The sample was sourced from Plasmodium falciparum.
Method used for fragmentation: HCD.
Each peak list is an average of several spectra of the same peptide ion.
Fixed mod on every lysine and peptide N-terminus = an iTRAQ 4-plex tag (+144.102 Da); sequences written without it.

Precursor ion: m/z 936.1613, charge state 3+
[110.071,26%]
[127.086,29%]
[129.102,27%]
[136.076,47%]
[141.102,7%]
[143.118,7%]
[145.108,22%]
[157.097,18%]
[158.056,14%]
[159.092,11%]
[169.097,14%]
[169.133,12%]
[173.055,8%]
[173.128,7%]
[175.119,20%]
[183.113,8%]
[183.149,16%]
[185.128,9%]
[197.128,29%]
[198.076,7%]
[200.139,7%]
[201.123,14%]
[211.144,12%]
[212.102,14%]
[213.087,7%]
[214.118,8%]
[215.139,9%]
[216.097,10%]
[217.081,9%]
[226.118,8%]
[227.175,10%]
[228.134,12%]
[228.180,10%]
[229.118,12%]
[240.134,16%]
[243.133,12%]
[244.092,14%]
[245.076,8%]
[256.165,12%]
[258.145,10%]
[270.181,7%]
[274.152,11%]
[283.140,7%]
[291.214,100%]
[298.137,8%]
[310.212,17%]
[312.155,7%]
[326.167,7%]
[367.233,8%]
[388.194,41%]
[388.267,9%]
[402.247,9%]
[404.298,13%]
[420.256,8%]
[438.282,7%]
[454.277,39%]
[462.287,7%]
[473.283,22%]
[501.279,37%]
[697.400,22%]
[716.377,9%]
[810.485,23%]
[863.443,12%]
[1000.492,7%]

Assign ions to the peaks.
110.07 [imm. H], 136.08 [imm. Y], 145.11 [intact tag], 169.13 [int PV-28], 183.15 [int IP-28], 185.13 [int LA], 197.13 [int PV], 200.14 [int NI-28], 211.14 [int IP], 215.14 [int LT], 227.18 [int LL], 228.13 [int NI], 274.15 [b1], 291.21 [y1], 310.21 [int IPV], 388.19 [b2], 454.28 [y2], 473.28 [a3], 501.28 [b3], 697.40 [b5], 716.38 [y4], 810.49 [b6], 863.44 [y5], 1000.49 [y6]

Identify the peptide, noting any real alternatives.
ENIPVLLALTSFYNSHFFDYK (99%)

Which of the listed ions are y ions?
y1, y2, y4, y5 and y6.

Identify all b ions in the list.
b1, b2, b3, b5 and b6.